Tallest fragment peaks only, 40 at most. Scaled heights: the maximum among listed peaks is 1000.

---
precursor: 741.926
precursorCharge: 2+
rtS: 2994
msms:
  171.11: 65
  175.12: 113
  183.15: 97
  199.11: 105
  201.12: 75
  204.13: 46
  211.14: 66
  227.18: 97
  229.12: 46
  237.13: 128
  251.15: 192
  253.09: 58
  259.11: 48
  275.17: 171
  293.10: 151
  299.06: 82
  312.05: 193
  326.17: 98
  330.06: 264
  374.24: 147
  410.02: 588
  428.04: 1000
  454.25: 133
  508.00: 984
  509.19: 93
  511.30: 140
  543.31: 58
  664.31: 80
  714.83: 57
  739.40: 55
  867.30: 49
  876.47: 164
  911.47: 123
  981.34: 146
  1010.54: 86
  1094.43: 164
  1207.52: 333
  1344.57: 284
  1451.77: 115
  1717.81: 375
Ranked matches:
1. IIFVVTIHDAQAR: probable
Theoretical neutral mass: 1481.8354 Da
Observed mass: 1481.837 Da
Order taken from the database: T6-A12
Ions assigned: 175.12 y(1); 227.18 b(2); 374.24 b(3); 911.47 y(8); 1010.54 y(9)

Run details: enzyme=trypsin.